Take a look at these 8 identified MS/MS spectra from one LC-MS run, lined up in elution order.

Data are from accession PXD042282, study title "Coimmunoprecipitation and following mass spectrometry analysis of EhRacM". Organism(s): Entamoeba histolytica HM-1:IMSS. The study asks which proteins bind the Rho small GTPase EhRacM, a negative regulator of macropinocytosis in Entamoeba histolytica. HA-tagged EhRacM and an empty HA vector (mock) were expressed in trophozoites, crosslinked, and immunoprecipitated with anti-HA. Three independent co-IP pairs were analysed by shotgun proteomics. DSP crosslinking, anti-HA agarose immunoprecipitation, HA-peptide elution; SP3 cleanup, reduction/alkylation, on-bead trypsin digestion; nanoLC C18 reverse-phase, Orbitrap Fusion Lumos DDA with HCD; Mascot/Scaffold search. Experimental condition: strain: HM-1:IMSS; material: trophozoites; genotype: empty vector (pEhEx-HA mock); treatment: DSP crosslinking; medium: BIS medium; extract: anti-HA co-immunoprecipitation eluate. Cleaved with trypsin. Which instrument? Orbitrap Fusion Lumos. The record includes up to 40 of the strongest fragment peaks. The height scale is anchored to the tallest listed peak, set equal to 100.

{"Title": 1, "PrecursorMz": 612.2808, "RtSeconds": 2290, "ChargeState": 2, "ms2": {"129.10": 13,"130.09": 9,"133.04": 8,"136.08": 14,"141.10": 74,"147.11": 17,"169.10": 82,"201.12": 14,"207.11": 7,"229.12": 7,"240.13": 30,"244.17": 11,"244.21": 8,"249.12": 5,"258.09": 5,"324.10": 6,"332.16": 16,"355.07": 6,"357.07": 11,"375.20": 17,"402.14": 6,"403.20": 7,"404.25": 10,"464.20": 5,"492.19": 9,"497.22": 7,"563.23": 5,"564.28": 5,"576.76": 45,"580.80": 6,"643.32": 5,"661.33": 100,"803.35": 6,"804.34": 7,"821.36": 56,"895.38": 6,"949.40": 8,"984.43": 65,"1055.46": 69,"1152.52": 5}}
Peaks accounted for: 147.11 -> y1 | 404.25 -> y4 | 564.28 -> y5 | 661.33 -> y6 | 821.36 -> y7 | 984.43 -> y8 | 1055.46 -> y9 | 1152.52 -> y10 | 576.76 -> y10++ | 169.10 -> b2 | 240.13 -> b3 | 403.20 -> b4 | 563.23 -> b5 | 129.10 -> y1-H2O | 130.09 -> y1-NH3 | 643.32 -> y6-H2O | 803.35 -> y7-H2O | 804.34 -> y7-NH3 | 141.10 -> a2 | 375.20 -> a4 | 201.12 -> int SI | 258.09 -> int C[Carbamidomethyl]P | 324.10 -> int YC[Carbamidomethyl] | 332.16 -> int PAY | 402.14 -> int PC[Carbamidomethyl]GS | 492.19 -> int PAYC[Carbamidomethyl] | 133.04 -> imm C(cam) | 136.08 -> imm Y
Proposed peptides:
- APAYC[Carbamidomethyl]PC[Carbamidomethyl]GSIK - confident
Mods: carbamidomethylation on C5 and carbamidomethylation on C7
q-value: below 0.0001
Order not shown by the fragments: G8-I10

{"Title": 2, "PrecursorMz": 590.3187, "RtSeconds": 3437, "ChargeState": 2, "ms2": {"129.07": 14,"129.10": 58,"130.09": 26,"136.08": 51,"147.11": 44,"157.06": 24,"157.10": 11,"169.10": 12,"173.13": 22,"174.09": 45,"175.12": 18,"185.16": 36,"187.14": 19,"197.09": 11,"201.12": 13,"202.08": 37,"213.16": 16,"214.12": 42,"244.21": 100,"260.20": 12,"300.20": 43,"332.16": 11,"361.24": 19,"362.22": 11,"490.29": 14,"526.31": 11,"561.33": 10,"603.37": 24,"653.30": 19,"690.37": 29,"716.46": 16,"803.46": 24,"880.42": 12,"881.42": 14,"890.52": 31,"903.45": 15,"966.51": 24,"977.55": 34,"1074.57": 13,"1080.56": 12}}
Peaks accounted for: 147.11 -> y1 | 561.33 -> y5 | 690.37 -> y6 | 803.46 -> y7 | 966.51 -> y8 | 1080.56 -> y9 | 214.12 -> b2 | 129.10 -> y1-H2O | 130.09 -> y1-NH3 | 201.12 -> y2-NH3 | 197.09 -> b2-NH3 | 136.08 -> imm Y
Proposed peptides:
- VNYLETELAK - confident
Mods: none
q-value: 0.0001
Protein's organism: Entamoeba histolytica
Order not shown by the fragments: T6-A9
Apparently also in the isolation window: NSSSSLLETLK/2 at m/z 589.82, with 202.08 -> b2 | 260.20 -> y2 | 361.24 -> y3 | 490.29 -> y4 | 603.37 -> y5 | 716.46 -> y6 | 890.52 -> y8 | 977.55 -> y9

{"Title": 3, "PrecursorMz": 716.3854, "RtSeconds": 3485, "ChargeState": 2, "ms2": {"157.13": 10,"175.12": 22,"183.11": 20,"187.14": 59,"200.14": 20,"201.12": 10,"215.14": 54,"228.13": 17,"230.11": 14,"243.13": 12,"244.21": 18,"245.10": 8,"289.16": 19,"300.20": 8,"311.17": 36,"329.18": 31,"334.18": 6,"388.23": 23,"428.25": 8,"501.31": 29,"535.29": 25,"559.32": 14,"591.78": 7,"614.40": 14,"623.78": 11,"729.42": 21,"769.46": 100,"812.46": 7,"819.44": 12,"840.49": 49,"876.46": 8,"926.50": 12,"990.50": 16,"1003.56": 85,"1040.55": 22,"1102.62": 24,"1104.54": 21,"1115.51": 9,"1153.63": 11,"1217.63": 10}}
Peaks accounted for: 175.12 -> y1 | 289.16 -> y2 | 388.23 -> y3 | 501.31 -> y4 | 614.40 -> y5 | 729.42 -> y6 | 876.46 -> y7 | 990.50 -> y8 | 1217.63 -> y10 | 215.14 -> b2 | 812.46 -> y7-CH4SO | 926.50 -> y8-CH4SO | 1040.55 -> y9-CH4SO | 1153.63 -> y10-CH4SO | 187.14 -> a2
Proposed peptides:
- TLLNNM[Oxidation]DIIVNR - confident
Mods: oxidation on M6
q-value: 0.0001
Protein's organism: Entamoeba histolytica
Order not shown by the fragments: T1-L2, L3-N4
Apparently also in the isolation window: VTQVYAPLPSVTR/2 at m/z 715.90, with 201.12 -> b2 | 329.18 -> b3 | 428.25 -> b4 | 559.32 -> y5 | 769.46 -> y7 | 840.49 -> y8 | 1003.56 -> y9 | 1102.62 -> y10

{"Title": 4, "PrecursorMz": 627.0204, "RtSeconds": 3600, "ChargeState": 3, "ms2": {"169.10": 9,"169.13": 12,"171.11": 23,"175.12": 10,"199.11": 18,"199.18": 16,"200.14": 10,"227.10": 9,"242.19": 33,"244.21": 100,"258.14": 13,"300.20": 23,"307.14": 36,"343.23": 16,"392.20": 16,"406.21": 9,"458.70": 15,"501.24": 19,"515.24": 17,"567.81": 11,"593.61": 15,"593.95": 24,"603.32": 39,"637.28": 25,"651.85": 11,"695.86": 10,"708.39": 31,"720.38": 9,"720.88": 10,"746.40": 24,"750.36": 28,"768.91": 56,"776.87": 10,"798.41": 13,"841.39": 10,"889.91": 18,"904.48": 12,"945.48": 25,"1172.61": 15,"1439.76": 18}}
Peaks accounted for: 798.41 -> y7 | 945.48 -> y8 | 1172.61 -> y10 | 1439.76 -> y13 | 720.38 -> y13++ | 768.91 -> y14++ | 242.19 -> b2 | 343.23 -> b3 | 720.88 -> y13++ iso1
Proposed peptides:
- LKTPPAVNIFANHTLDK - probable
Mods: none
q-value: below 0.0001
Order not shown by the fragments: L1-K2, P5-V7, N8-I9, A11-K17

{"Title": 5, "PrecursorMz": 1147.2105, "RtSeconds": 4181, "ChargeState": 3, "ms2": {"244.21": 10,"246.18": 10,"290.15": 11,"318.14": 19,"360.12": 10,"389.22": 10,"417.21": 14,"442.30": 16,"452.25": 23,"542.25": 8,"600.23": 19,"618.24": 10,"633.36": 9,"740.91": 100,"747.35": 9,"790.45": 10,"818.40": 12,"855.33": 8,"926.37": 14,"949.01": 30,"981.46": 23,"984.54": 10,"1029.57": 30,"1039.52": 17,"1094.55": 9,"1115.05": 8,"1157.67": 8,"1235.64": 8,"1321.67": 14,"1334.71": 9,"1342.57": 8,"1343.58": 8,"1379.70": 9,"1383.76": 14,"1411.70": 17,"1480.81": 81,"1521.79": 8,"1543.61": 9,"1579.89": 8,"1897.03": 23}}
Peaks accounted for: 246.18 -> y2 | 442.30 -> y4 | 790.45 -> y7 | 1029.57 -> y10 | 1157.67 -> y11 | 1383.76 -> y13 | 1480.81 -> y14 | 740.91 -> y14++ | 1579.89 -> y15 | 1897.03 -> y18 | 949.01 -> y18++ | 984.54 -> y19++ | 1411.70 -> y26++ | 618.24 -> b6 | 1543.61 -> b14 | 1379.70 -> y26-CH4SO++ | 600.23 -> b6-H2O | 318.14 -> int PGY | 360.12 -> int PDM[Oxidation] | 417.21 -> int PGYV | 452.25 -> int PPEK
Proposed peptides:
- EGTSNEPDM[Oxidation]SFNFAPGYVPPEKPAASFNPVVK - probable
Mods: oxidation on M9
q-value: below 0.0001
Protein's organism: Entamoeba histolytica
Order not shown by the fragments: E1-E6, P7-F13, P15-Y17, P20-E21, P23-A25, S26-N28, P29-V30, V31-K32

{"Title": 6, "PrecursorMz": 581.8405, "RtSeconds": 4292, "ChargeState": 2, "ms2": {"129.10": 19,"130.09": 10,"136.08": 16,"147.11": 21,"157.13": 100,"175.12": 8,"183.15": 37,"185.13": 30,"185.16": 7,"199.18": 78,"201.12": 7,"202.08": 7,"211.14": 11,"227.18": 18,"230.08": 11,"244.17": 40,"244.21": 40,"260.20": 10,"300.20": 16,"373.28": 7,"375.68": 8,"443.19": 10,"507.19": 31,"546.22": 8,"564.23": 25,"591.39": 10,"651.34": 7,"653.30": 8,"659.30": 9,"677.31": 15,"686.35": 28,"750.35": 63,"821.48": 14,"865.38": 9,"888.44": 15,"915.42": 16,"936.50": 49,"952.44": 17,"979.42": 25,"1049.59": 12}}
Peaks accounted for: 147.11 -> y1 | 260.20 -> y2 | 373.28 -> y3 | 591.39 -> y5 | 821.48 -> y7 | 936.50 -> y8 | 1049.59 -> y9 | 227.18 -> b2 | 129.10 -> y1-H2O | 130.09 -> y1-NH3 | 199.18 -> a2
Proposed peptides:
- LLDTEFAIIK - confident
Mods: none
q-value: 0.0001
Protein's organism: Entamoeba histolytica
Order not shown by the fragments: T4-E5, F6-A7

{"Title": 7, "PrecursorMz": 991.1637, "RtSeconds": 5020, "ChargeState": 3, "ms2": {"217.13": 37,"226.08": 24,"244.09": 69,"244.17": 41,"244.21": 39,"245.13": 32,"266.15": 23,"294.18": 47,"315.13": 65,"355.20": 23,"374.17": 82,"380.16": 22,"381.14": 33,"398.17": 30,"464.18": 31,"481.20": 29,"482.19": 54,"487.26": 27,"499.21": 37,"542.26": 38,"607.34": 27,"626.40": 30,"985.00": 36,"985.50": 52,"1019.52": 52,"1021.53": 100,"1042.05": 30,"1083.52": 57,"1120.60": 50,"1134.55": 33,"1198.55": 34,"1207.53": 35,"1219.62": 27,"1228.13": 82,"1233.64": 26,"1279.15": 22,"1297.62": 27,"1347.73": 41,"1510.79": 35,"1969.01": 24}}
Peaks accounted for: 294.18 -> y2 | 607.34 -> y5 | 1021.53 -> y9 | 1120.60 -> y10 | 1347.73 -> y12 | 1510.79 -> y13 | 1969.01 -> y18 | 985.00 -> y18++ | 1228.13 -> y22++ | 244.09 -> b2 | 315.13 -> b3 | 1219.62 -> y22-NH3++ | 226.08 -> b2-H2O | 398.17 -> b4-H2O | 499.21 -> b5-H2O | 217.13 -> int PF-CO | 245.13 -> int PF | 374.17 -> int PFE | 487.26 -> int PFEI | 985.50 -> y18++ iso1
Proposed peptides:
- QDATTPFEISGNSLYNLVGNKDEALFK - probable
Mods: none
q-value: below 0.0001
Protein's organism: Entamoeba histolytica
Order not shown by the fragments: Q1-D2, P6-I9, S10-L14, N16-L17, G19-D22, E23-L25, F26-K27

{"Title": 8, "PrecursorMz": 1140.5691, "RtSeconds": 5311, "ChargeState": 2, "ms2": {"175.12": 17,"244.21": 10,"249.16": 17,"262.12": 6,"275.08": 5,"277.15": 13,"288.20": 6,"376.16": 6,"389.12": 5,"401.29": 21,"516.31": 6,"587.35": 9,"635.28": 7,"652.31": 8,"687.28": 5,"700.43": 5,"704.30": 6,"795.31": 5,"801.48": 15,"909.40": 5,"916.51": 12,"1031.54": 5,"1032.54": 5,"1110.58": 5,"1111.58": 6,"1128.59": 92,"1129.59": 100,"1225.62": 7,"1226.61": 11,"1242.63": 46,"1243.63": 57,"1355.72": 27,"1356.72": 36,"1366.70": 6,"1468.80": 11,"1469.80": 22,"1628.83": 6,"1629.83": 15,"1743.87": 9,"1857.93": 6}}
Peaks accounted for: 175.12 -> y1 | 288.20 -> y2 | 401.29 -> y3 | 516.31 -> y4 | 587.35 -> y5 | 700.43 -> y6 | 801.48 -> y7 | 916.51 -> y8 | 1031.54 -> y9 | 1128.59 -> y10 | 1242.63 -> y11 | 1355.72 -> y12 | 1468.80 -> y13 | 1628.83 -> y14 | 277.15 -> b2 | 652.31 -> b5 | 1110.58 -> y10-H2O | 635.28 -> b5-NH3 | 795.31 -> b6-NH3 | 249.16 -> a2 | 262.12 -> int FN | 275.08 -> int NC[Carbamidomethyl] | 376.16 -> int FNN | 389.12 -> int NNC[Carbamidomethyl] | 1032.54 -> y9 iso1 | 1111.58 -> y10-H2O iso1 | 1129.59 -> y10 iso1 | 1243.63 -> y11 iso1 | 1356.72 -> y12 iso1
Proposed peptides:
- LYFNNC[Carbamidomethyl]LLNPDDTIADLIR - confident
Mods: carbamidomethylation on C6
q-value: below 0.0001
Protein's organism: Entamoeba histolytica
Order not shown by the fragments: L1-Y2, F3-N5